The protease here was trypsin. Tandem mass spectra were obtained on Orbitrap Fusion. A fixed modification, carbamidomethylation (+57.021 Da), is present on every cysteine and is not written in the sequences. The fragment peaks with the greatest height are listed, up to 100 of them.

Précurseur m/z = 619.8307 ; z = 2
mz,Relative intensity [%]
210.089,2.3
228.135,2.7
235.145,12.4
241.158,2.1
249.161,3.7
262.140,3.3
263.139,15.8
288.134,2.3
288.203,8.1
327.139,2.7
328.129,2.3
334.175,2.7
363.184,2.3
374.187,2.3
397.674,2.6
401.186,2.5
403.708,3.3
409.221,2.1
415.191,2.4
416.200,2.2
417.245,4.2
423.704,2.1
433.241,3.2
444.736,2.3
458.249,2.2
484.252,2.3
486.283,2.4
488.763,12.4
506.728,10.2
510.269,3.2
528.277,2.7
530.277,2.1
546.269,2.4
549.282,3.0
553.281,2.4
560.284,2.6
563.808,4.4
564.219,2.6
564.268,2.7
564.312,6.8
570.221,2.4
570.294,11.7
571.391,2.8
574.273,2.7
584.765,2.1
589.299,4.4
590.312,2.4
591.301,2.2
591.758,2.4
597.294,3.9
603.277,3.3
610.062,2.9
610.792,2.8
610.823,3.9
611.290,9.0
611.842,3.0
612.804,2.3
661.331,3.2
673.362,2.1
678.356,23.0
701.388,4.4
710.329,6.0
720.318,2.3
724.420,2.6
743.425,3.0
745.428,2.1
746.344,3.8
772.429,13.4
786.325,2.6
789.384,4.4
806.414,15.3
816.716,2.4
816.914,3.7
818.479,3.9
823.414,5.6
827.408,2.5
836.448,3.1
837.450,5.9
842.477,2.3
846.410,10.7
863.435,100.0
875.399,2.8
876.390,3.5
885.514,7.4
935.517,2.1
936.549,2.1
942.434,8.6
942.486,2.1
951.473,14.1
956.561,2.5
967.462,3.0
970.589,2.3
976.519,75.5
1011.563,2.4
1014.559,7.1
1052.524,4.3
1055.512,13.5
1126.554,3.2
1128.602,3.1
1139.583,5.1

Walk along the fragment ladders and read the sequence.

Precursor record: m/z 619.8307 | charge 2+ | neutral mass 1237.647 Da.

y series (read from the C-terminus; start 19.018, water plus a proton):
y2 288.203: +269.185 = tentatively L/I + R, order unknown
y3 417.245: +129.042 = E
y4 564.312: +147.067 = F
y5 678.356: +114.044 = N
y6 806.414: +128.058 = Q
y7 863.435: +57.021 = G
y8 976.519: +113.084 = L/I
y9 1139.583: +163.064 = Y
Going from the last y ion to the whole peptide (MH+): 99.07 = V

b ladder, read from the N-terminal end, beginning with a proton (1.007):
b2 263.139: +262.132 = tentatively V + Y, order unknown
b4 433.241: +170.102 = tentatively A + V, or G + L/I, order unknown

Result: VYLGQNFE(269.185 Da), incomplete where a mass is shown. I and L are not distinguished.

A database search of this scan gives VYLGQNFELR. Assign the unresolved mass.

Gap 269.185 -> LR (269.185)
The whole peptide comes to 1237.646 Da, against 1237.647 measured.

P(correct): 99%
Peak identities: 288.203 y2 | 417.245 y3 | 564.312 y4 | 678.356 y5 | 806.414 y6 | 403.708 y6 2+ | 863.435 y7 | 976.519 y8 | 488.763 y8 2+ | 1139.583 y9 | 570.294 y9 2+ | 263.139 b2 | 433.241 b4 | 661.331 y5-NH3 | 789.384 y6-NH3 | 846.410 y7-NH3 | 423.704 y7-NH3 2+ | 235.145 a2 | 610.823 precursor-H2O 2+ | 334.175 internal YLG